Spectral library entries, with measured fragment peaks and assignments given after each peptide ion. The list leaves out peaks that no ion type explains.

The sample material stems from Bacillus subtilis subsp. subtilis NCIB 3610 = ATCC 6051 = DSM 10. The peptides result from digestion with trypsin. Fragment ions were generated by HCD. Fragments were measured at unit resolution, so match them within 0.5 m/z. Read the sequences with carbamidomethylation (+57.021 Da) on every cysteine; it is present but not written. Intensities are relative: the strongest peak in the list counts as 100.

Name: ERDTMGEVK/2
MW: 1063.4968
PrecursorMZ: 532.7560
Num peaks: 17
246.1 57 y2
258.1 25 a2
286.1 13 b2
375.2 8 y3
401.2 8 b3
432.2 10 y4
468.4 16 y8^2
502.3 10 b4
524.0 56 parent-H2O^2
633.2 9 b5
664.3 15 y6
690.3 22 b6
691.5 8 b6 M+1
801.3 9 b7-H2O
819.3 100 b7
820.3 31 b7 M+1
918.4 22 b8 or y8-NH3
Posterior probability: 99%